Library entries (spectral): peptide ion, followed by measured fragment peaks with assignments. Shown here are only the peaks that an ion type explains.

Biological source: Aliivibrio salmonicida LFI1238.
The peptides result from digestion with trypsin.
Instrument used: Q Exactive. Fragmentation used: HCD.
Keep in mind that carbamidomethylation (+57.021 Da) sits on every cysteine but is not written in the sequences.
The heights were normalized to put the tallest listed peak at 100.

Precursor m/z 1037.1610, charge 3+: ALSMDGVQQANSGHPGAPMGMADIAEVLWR
219.080 11 SM internal
226.118 9 PGA internal
229.100 12 PM internal
254.150 25 b3-H2O
272.160 40 b3
300.138 22 APM internal
334.107 21 SMD internal
361.198 11 y2
474.282 13 y3
573.350 12 y4
702.395 8 y5
744.871 11 y13(2+)
773.430 16 y6
857.424 18 y16(2+)
886.515 33 y7
1001.543 15 y8
1054.997 9 y20(2+)
1055.502 14 y20(2+) 13C
1072.578 20 y9
1090.517 16 y21(2+)
1146.039 17 y22-NH3(2+)
1154.553 9 y22(2+)
1210.068 30 y23-NH3(2+)
1218.583 15 y23(2+)
1260.642 16 y11
1296.623 11 y25(2+)
1297.126 27 y25(2+) 13C
1354.136 16 y26(2+)
1488.721 47 y13
1489.733 47 y13 13C
1616.794 11 y15
1713.845 100 y16
Confidence: 99%

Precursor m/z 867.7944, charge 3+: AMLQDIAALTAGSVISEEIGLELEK
189.087 12 SE-CO internal
197.128 17 LT-H2O internal
201.123 14 IS internal
203.085 49 b2
215.139 17 LT internal
217.082 17 SE internal
242.150 27 LQ internal
243.134 22 EI internal
244.092 15 QD internal
258.145 30 y2-H2O
276.155 27 y2
300.155 40 DIA internal
316.169 20 b3
346.124 19 SEE internal
357.176 29 LQD internal
371.192 17 DIAA internal
389.239 47 y3
413.239 22 EIGL internal
428.214 9 QDIA internal
444.227 9 b4
459.209 12 ISEE internal
500.269 14 y4-H2O
518.282 49 y4
541.243 9 b5-H2O
559.255 17 b5
631.366 26 y5
672.335 25 b6
688.387 98 y6
743.375 22 b7
801.471 49 y7
814.414 40 b8
927.496 18 b9
930.515 35 y8
1010.541 15 b10-H2O
1059.558 30 y9
1081.569 12 b11-H2O
1146.588 100 y10
1225.624 14 b13-H2O
1259.672 75 y11
1358.740 10 y12
1502.795 10 y14
Confidence: 99%

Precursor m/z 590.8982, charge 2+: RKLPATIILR
84.081 40 imm(K-NH3)
86.097 100 imm(L/I)
112.087 19 imm(R-NH3)
141.102 9 PA-CO internal
157.108 32 y1-H2O
158.092 11 y1-NH3
169.097 5 PA internal
175.119 81 y1
215.139 5 TI internal
268.177 15 b2-NH3
271.176 13 y2-NH3
285.203 4 b2
288.203 5 y2
339.238 5 KLP internal
381.752 8 b7-H2O(2+)
390.757 10 b7(2+)
447.300 6 b8(2+)
581.894 5 precursor-H2O(2+)
582.385 63 precursor-NH3(2+)
752.511 5 a7
780.508 8 b7
783.508 22 y7
865.596 4 a8
893.592 9 b8
896.591 9 y8
978.682 9 a9
1006.675 10 b9
1024.687 17 y9
Confidence: 99%